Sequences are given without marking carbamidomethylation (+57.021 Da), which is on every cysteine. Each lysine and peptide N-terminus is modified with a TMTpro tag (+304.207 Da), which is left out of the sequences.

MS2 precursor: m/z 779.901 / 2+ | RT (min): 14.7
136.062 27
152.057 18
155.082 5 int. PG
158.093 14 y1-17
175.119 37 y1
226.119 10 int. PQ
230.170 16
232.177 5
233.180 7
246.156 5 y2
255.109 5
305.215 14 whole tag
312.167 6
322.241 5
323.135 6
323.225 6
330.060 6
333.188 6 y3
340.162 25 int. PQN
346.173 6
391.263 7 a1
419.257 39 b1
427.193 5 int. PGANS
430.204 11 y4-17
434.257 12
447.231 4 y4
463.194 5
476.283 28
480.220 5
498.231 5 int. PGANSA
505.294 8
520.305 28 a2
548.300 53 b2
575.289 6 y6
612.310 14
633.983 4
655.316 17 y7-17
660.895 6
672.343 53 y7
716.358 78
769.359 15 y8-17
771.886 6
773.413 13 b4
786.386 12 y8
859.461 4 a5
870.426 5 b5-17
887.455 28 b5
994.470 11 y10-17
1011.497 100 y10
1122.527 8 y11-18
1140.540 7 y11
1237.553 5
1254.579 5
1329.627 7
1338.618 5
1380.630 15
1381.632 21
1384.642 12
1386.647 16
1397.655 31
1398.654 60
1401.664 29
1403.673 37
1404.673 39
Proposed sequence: NEPQNPGANSAR (0.99)
Mods: only the fixed ones | Calculated mass: 1557.7820 Da | Share of listed intensity explained: 50% | Bond coverage: 9 of 11 | Protein's organism: Mus musculus | Order taken from the database: P3-Q4, G7-A8

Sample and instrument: The analysed material came from Mus musculus. Sample conditions: run type: fraction series; material: leukemia cells from xenograft; health: CRLF2-rearranged Ph-like B-cell acute lymphoblastic leukemia; treatment: ruxolitinib in vivo; extract: TiO2 phosphopeptide enrichment; mixed channels: ruxolitinib 0, 3, 7, 28, 56 days in two xenograft models; fraction: 15. Protease used: trypsin. Acquired on Q Exactive HF with HCD.